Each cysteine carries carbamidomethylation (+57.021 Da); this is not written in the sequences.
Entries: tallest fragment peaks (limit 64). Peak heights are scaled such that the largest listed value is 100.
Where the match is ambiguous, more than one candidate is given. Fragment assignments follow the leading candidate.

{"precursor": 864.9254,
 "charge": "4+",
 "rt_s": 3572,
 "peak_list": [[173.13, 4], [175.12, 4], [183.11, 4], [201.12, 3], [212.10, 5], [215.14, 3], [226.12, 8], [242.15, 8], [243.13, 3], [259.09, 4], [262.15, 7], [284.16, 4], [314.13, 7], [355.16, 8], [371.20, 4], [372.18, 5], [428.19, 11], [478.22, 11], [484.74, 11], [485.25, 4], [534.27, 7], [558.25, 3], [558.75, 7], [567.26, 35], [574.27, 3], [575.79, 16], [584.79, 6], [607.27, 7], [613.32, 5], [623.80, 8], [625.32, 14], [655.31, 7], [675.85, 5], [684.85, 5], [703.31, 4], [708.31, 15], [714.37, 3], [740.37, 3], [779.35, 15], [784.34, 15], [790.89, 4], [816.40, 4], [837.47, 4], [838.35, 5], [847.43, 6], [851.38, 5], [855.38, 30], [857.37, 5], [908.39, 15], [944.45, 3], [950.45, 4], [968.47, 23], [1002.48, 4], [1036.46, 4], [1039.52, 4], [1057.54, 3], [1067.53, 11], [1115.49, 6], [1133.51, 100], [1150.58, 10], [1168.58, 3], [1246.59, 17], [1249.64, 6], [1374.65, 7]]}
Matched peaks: y(1) 175.12, y(2) 262.15, y(4) 478.22, y(5) 607.27, y(6) 708.31, y(7) 779.35, y(8) 908.39, y(10) 1133.51, y(10)++ 567.26, y(11) 1246.59, y(11)++ 623.80, y(12) 1374.65, b(2) 212.10, b(7) 655.31, b(8) 784.34, b(9) 855.38, b(10) 968.47, b(11) 1067.53, b(12) 1168.58, y(10)-H2O 1115.49, y(10)-H2O++ 558.25, y(10)-NH3++ 558.75, b(10)-H2O 950.45, b(12)-H2O 1150.58, b(13)-H2O 1249.64, internal VT-CO 173.13, internal VT-H2O 183.11, internal VT 201.12, internal TL 215.14, internal PQ 226.12, internal LQ 242.15, internal LE 243.13, internal EE 259.09, internal PQE 355.16, internal LEE 372.18
Leading candidate: NPASDGLEAIVTVTETLEELQLPQEATESESR - 98%
Calculated monoisotopic mass: 3455.6791 Da
Share of listed intensity explained: 72%
Source protein: Brevican core protein (BCAN, Q96GW7)
Taxon: Homo sapiens
Neutral mass: 3455.672 Da

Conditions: Sample source (organism): Homo sapiens. The fragmentation method was HCD.